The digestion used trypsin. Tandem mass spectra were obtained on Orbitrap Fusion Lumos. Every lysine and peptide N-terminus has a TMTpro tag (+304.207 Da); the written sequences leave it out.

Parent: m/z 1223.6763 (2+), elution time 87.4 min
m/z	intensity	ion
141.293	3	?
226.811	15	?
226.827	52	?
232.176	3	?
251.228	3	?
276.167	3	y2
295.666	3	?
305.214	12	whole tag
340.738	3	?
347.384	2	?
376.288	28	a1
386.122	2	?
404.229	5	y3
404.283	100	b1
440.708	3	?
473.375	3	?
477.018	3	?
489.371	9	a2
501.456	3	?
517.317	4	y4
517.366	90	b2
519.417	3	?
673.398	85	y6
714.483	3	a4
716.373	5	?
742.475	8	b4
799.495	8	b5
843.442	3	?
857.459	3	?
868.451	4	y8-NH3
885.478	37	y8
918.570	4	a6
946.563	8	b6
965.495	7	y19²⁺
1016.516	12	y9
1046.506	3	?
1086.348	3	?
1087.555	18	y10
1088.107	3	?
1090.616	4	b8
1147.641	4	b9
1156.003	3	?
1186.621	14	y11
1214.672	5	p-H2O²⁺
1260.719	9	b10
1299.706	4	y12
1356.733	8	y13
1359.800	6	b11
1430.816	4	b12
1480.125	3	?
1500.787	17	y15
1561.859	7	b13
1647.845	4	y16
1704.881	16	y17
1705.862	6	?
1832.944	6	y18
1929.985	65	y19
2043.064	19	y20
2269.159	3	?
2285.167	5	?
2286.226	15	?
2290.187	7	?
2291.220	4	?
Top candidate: VLPQGFGSGLVAMPDGVLQTR
ID confidence: confident, 99%
Modifications: only the fixed ones
Calculated mass: 2445.3375 Da
Intensity explained: 79%
Bonds covered: 16 of 20
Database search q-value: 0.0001
Measured neutral mass: 2445.338 Da
Stretches of unproven order: G7-S8, P14-D15, G16-V17, T20-R21